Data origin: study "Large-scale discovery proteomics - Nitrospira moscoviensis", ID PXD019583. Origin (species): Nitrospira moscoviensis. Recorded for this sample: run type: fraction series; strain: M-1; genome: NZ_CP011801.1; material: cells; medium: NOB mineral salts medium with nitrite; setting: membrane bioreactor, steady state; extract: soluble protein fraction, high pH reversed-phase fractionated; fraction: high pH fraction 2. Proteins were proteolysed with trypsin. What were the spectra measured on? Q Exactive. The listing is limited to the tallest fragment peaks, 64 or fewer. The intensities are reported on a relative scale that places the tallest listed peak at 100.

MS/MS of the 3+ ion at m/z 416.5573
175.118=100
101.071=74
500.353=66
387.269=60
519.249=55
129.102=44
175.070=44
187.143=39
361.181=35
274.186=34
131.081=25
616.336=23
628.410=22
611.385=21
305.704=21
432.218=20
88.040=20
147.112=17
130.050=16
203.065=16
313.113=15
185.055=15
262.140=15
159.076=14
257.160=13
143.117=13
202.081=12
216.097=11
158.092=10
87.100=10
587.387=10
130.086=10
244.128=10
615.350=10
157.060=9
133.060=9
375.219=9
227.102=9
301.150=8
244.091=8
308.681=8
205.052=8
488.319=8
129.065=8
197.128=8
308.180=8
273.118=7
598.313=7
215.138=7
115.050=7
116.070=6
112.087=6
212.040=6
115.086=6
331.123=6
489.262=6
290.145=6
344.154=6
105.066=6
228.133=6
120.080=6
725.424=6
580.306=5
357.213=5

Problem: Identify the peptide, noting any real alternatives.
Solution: KDITTGISAADR
Match confidence: high, 99%

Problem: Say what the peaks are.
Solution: 175.118 = y1, 290.145 = y2, 361.181 = y3, 432.218 = y4, 519.249 = y5, 244.128 = b2, 357.213 = b3, 158.092 = y1-NH3, 273.118 = y2-NH3, 344.154 = y3-NH3, 227.102 = b2-NH3, 598.313 = b6-H2O, 88.040 = immonium D, 112.087 = immonium R-NH3

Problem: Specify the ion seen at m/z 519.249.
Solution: m/z 519.249 is y5: the last 5 residues (SAADR), charge 1+.

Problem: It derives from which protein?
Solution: Riboflavin biosynthesis protein RibBA (ribBA, A0A0K2G9V5), residues 95 to 106.

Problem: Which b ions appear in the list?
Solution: b2 and b3.